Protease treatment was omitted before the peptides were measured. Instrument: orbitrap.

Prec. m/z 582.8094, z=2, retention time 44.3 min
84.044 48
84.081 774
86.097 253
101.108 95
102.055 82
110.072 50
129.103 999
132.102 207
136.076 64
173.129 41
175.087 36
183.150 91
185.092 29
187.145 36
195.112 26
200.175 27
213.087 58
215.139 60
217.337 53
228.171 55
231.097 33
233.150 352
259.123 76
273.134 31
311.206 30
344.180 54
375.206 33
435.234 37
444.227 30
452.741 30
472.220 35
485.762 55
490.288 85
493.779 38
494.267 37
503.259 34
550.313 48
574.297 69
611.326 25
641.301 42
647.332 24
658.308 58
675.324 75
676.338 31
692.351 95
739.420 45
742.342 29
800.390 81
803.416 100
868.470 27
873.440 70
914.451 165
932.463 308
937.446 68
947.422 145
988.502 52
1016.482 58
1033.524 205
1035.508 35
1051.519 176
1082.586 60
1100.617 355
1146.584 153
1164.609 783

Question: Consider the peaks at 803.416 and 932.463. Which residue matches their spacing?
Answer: The gap equals 129.047 and corresponds to glutamate (E), which has a residue mass of 129.043.

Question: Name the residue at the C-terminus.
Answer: The residue is leucine or isoleucine (L/I).

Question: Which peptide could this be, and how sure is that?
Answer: KVM[+15.9949]NWKETL 0.99

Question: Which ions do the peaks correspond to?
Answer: {"imm(E-H2O)": 84.044, "imm(K-NH3)": 84.081, "imm(L/I)": 86.097, "a1": 101.108, "imm(E)": 102.055, "y1": 132.102, "a2": 200.175, "y2-H2O": 215.139, "b2": 228.171, "y2": 233.150, "b3-CH4SO": 311.206, "y3-H2O": 344.180, "b3": 375.206, "int(WKE)": 444.227, "b4-NH3": 472.220, "y4": 490.288, "p-NH3^2+": 574.297, "a5": 647.332, "b5-NH3": 658.308, "b5": 675.324, "b6": 803.416, "b7-CH4SO": 868.470, "b7-H2O": 914.451, "b7": 932.463, "y7": 937.446, "b8-NH3": 1016.482, "b8": 1033.524, "p": 1164.609}

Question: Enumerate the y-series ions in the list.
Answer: y1, y2, y4 and y7.

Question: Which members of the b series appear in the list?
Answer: b2, b3, b5, b6, b7 and b8.